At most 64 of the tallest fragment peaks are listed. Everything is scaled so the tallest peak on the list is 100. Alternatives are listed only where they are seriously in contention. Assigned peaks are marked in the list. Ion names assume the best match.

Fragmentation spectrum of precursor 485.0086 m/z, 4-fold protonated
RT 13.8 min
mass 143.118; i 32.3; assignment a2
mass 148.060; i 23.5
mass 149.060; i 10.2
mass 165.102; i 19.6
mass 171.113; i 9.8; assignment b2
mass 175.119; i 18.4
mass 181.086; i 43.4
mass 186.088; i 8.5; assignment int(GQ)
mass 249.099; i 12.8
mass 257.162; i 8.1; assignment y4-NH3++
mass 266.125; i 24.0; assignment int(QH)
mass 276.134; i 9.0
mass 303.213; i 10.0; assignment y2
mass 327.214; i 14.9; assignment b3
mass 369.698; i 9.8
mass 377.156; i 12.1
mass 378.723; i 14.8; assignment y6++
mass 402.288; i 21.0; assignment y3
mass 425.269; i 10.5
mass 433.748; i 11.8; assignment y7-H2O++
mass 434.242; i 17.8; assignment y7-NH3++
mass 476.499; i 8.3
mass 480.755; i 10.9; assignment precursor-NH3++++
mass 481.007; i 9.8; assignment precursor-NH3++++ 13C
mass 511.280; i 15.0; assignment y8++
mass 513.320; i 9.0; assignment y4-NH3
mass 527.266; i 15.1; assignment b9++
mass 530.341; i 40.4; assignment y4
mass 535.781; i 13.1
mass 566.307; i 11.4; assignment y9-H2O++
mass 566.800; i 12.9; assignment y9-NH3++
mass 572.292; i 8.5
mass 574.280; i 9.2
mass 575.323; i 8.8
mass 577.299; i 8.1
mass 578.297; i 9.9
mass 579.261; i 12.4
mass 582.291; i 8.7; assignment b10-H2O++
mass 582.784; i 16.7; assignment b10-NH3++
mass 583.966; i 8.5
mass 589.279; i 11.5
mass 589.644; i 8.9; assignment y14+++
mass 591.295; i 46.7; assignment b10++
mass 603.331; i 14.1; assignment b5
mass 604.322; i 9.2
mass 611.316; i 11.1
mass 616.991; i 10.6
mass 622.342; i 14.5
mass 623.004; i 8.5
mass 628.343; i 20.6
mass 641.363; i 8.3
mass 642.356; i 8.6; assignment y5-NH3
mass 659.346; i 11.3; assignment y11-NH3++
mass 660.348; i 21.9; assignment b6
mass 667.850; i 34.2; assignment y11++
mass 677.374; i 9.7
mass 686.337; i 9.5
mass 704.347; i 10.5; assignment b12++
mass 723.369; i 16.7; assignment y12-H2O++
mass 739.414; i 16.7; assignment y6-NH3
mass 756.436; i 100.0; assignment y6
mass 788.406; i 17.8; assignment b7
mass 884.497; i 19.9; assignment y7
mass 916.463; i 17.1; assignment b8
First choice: AVRFQ[Deamidated]GQQHQPEQVRK
Match probability: 98%
Other contenders: none
Modified residues: deamidation on Q5
Mass error: +1.3 ppm
Intensity explained: 64%
Backbone bonds with an ion: 11 of 15
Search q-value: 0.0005
Order not shown by the fragments: A1-V2, F4-Q5, P11-E12, R15-K16

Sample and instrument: The sample is from Arabidopsis thaliana. Sample details: strain: Columbia-0; material: germinating seeds; genotype: wild type; extract: total protein, chloroform/methanol precipitation, tryptic digest. Cleaved with trypsin. Instrument used: Q Exactive HF. Fragmentation used: HCD.